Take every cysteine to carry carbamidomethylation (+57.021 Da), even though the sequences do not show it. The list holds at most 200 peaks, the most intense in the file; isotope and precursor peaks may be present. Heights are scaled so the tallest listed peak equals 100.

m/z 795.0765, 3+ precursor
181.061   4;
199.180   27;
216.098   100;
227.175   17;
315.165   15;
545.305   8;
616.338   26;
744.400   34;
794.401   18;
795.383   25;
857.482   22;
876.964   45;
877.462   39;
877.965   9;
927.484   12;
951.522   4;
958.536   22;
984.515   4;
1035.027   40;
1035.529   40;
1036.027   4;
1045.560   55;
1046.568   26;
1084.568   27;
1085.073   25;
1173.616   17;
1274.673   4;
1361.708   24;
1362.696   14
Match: SQVTNTPYEALEVGQKAEYKK
Confidence in the match: 90%
PTMs: none | Molecular formula: C105H167N27O36 | Calculated mass: 2382.2067 Da | Precursor mass error: +0.4 ppm | Matched intensity: 51% | Bonds covered: 6 of 20 | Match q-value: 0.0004 | From protein: MaoC-like domain-containing protein (PP_4552, Q88EB4) | Residues the ladder does not order: S1-Q2, P7-V13, G14-K21
Interpreted peaks: b2 216.098 | y15++ 876.964 | y18++ 1035.027 | y18++ isotope 1035.529 | y15++ isotope 877.462 | y19++ 1084.568 | y19++ isotope 1085.073 | b3 315.165 | y16++ 927.484 | y15++ 2nd isotope 877.965 | y8 951.522 | y18++ 2nd isotope 1036.027 | y17++ 984.515
Likely interfering peptide: LLSTQSTLQAEQLR (2+, m/z 794.44): b2 227.175 | y4 545.305 | y5 616.338 | y6 744.400 | y7 857.482 | y8 958.536 | y9 1045.560 | y10 1173.616 | y11 1274.673 | y12 1361.708

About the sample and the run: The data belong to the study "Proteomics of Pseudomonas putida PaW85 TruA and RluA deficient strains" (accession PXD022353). The origin of the sample is Pseudomonas putida KT2440. Recorded for this sample: strain: PaW85 (KT2440 isogenic); material: whole cells; genotype: truA deletion; medium: M9 glucose + casamino acids; time: mid-log phase. Proteins were subjected to digestion with trypsin. The instrument was LTQ Orbitrap XL.